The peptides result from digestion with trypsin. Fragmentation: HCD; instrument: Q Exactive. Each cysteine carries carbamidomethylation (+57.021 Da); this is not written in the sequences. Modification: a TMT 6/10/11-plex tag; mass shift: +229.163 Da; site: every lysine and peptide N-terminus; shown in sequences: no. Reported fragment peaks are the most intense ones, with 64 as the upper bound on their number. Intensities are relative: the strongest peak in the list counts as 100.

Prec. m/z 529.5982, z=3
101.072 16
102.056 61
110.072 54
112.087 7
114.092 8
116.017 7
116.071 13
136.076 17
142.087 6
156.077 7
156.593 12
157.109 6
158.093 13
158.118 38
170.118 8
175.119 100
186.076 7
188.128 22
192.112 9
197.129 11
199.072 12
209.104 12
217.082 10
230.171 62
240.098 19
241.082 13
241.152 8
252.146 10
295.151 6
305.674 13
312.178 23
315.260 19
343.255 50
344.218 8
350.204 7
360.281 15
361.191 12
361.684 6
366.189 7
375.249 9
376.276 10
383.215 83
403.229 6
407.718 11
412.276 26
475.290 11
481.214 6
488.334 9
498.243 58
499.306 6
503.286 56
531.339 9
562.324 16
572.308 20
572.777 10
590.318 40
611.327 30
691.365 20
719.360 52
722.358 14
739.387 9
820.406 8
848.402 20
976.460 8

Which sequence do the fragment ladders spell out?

For the precursor at m/z 529.5982 in charge state 3+, the neutral mass is 1585.773 Da.

The y ions, taken from the C-terminus, build up from water plus a proton (19.018):
y1 175.119: +156.101 = R
y2 312.178: +137.059 = H
y3 383.215: +71.037 = A
y4 498.243: +115.028 = D
y5 611.327: +113.084 = L/I
y6 739.387: +128.060 = Q
Taking the last y ion from MH+ leaves 847.39 = unidentified residues

In the b series, reading runs from the N-terminus and begins at a proton (1.007):
b1 343.255: +342.248 = L/I with the terminal +229.16
b2 503.286: +160.031 = C(+57.02)
b3 590.318: +87.032 = S
b4 719.360: +129.042 = E
b5 848.402: +129.042 = E
b6 976.460: +128.058 = Q

For the matched peptide, ICSEEQLDAHR, the calculated mass is 1585.772 Da. The steps do not tell L from I, so the letters chosen there are not shown by the ladders.

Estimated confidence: 99%
Ions assigned: {"Q immonium": 101.072, "E immonium": 102.056, "H immonium": 110.072, "R-NH3 immonium": 112.087, "y2^2": 156.593, "y1-H2O": 157.109, "y1-NH3": 158.093, "y1": 175.119, "y3^2": 192.112, "internal-SE-H2O": 199.072, "internal-AH": 209.104, "internal-SE": 217.082, "cleaved tag": 230.171, "y2-NH3": 295.151, "y2": 312.178, "a1": 315.260, "b1": 343.255, "y6-H2O^2": 361.191, "y6-NH3^2": 361.684, "y3-NH3": 366.189, "y3": 383.215, "a2": 475.290, "y4-NH3": 481.214, "y4": 498.243, "b2": 503.286, "a3": 562.324, "b3-H2O": 572.308, "b3": 590.318, "y5": 611.327, "a4": 691.365, "b4": 719.360, "y6-NH3": 722.358, "y6": 739.387, "a5": 820.406, "b5": 848.402, "b6": 976.460}